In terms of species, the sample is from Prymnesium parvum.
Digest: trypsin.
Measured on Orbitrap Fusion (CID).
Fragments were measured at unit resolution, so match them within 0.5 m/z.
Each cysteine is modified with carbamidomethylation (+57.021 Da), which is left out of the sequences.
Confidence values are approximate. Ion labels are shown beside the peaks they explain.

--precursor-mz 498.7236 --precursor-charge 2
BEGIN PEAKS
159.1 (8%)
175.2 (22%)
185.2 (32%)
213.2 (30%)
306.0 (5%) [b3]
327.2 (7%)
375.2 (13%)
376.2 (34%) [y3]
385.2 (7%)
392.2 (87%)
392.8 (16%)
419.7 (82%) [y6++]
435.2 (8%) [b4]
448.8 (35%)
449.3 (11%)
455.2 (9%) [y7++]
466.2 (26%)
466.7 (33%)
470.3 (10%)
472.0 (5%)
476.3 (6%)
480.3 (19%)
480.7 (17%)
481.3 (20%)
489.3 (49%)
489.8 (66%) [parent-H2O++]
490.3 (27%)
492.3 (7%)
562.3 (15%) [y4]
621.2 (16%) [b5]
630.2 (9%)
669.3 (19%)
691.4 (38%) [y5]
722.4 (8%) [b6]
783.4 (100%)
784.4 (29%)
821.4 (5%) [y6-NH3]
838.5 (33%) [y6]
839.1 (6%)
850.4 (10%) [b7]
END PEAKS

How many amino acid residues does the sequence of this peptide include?
8 residues long.

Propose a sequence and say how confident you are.
SAM[Oxidation]EWTQK
Assignment confidence: almost certain

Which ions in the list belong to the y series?
y3, y4, y5, y6 and y7.

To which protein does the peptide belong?
Uncharacterized protein (AB1Y20_015497, A0AB34JXC7), residues 269 to 276.

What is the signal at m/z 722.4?
The signal at m/z 722.4 is annotated b6: the first 6 residues (SAMEWT), charge 1+.